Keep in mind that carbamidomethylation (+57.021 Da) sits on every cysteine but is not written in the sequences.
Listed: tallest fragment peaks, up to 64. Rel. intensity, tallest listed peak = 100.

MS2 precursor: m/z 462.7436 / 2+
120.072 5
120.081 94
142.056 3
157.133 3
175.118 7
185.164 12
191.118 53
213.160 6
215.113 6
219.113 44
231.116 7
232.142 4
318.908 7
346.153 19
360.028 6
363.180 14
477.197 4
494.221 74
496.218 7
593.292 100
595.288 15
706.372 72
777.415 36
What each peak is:
  120.081 Imm-F
  175.118 y(1)
  185.164 internal IV-28
  191.118 a(2)
  213.160 internal IV
  215.113 y(2)-17
  219.113 b(2)
  231.116 internal VM
  232.142 y(2)
  346.153 y(3)-17
  363.180 y(3)
  477.197 y(4)-17
  494.221 y(4)
  593.292 y(5)
  706.372 y(6)
  777.415 y(7)
Assignment: FAIVMMGR
Confidence in the match: 99%
Mods: none; Elemental formula: C41H69N11O9S2; Error: +0.6 ppm; Precursor neutral mass: 923.473 Da; Order taken from the database: none

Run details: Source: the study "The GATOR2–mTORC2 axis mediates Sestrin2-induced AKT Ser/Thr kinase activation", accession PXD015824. organism=Homo sapiens. Experimental condition: strain: HepG2; material: cell lysate; extract: anti-Flag pull-down; time: 24 h after adenovirus. The sample was digested using trypsin. Fragmentation was carried out by HCD, with Orbitrap Fusion as the instrument.